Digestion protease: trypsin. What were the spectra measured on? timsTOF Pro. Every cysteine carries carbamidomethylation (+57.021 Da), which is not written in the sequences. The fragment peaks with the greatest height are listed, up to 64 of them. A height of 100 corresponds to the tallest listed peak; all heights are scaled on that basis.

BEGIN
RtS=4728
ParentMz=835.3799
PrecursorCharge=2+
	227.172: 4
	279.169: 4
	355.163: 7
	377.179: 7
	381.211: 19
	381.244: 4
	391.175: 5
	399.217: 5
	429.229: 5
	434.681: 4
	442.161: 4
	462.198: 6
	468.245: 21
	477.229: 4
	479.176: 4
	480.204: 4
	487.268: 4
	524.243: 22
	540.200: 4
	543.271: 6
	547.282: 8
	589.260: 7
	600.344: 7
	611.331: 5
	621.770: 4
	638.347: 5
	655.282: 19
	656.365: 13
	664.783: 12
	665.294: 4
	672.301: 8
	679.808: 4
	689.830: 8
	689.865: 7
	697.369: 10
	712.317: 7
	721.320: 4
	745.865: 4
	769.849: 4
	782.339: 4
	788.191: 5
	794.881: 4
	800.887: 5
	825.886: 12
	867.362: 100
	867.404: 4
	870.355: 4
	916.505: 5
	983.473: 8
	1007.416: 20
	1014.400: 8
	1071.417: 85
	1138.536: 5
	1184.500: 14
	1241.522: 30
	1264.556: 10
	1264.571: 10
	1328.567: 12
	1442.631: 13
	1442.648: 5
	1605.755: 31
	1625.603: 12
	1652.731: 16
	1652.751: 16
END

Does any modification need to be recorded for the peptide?
Yes, report oxidation on M8.

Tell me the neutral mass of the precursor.
1668.745 Da, i.e. (m/z − 1.00728) × 2.

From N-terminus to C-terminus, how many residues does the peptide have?
15 residues in total.

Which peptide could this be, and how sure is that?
{"DILSGIGM(ox)PDMFSDR": "firm, 99%"}

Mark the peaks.
y3: 377.179
b4: 429.229
b5-H2O: 468.245
y4: 524.243
b7-H2O: 638.347
y5: 655.282
b7: 656.365
y12++: 664.783
y13-H2O++: 712.317
y13++: 721.320
y7: 867.362
y9-CH4SO: 1007.416
y8: 1014.400
y9: 1071.417
y10: 1184.500
y11: 1241.522
y12-CH4SO: 1264.556
y12: 1328.567